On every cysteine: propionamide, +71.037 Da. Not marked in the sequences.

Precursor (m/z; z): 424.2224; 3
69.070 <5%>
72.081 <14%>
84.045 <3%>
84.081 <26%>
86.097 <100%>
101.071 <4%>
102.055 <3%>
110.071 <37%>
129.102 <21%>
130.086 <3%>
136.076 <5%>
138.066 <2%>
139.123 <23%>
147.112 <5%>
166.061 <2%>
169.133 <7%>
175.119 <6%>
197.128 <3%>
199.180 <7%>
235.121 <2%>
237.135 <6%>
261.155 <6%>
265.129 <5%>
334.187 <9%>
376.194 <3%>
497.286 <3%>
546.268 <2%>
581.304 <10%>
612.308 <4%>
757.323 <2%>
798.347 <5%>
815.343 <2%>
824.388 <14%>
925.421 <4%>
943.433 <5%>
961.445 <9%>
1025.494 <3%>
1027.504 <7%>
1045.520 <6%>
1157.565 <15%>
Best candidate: IPVHPN[+0.9840]DHVNK
Match probability: 95%
Molecular formula: C56H87N17O17
Error: -1.0 ppm
Matched intensity: 73%
Bond coverage: 7 of 10
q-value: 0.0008
Protein's organism: Homo sapiens
Precursor neutral mass: 1269.645 Da
Residues whose order the peaks leave open: P2-V3, P5-N6, H8-V9
Fragment matches:
69.070 <5%> (unassigned)
72.081 <14%> (V immonium)
84.045 <3%> (unassigned)
84.081 <26%> (K-NH3 immonium)
86.097 <100%> (L/I immonium)
101.071 <4%> (unassigned)
102.055 <3%> (unassigned)
110.071 <37%> (H immonium)
129.102 <21%> (y1-H2O)
130.086 <3%> (y1-NH3)
136.076 <5%> (unassigned)
138.066 <2%> (unassigned)
139.123 <23%> (unassigned)
147.112 <5%> (y1)
166.061 <2%> (unassigned)
169.133 <7%> (PV-CO internal)
175.119 <6%> (unassigned)
197.128 <3%> (PV internal)
199.180 <7%> (unassigned)
235.121 <2%> (unassigned)
237.135 <6%> (VH internal)
261.155 <6%> (y2)
265.129 <5%> (unassigned)
334.187 <9%> (PVH internal)
376.194 <3%> (unassigned)
497.286 <3%> (y4)
546.268 <2%> (PVHPN[+0.9840] internal)
581.304 <10%> (unassigned)
612.308 <4%> (y5)
757.323 <2%> (unassigned)
798.347 <5%> (unassigned)
815.343 <2%> (unassigned)
824.388 <14%> (y7)
925.421 <4%> (unassigned)
943.433 <5%> (y8-H2O)
961.445 <9%> (y8)
1025.494 <3%> (unassigned)
1027.504 <7%> (unassigned)
1045.520 <6%> (unassigned)
1157.565 <15%> (y10)

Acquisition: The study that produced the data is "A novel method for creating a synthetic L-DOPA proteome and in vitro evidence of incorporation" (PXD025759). Organism of origin: Homo sapiens. Conditions of this sample: strain: SH-SY5Y; material: cell lysate tryptic digest (pooled, untreated cells); treatment: none (unconverted control digest); dose: none. Digestion was done with trypsin. The spectra were recorded on Q Exactive.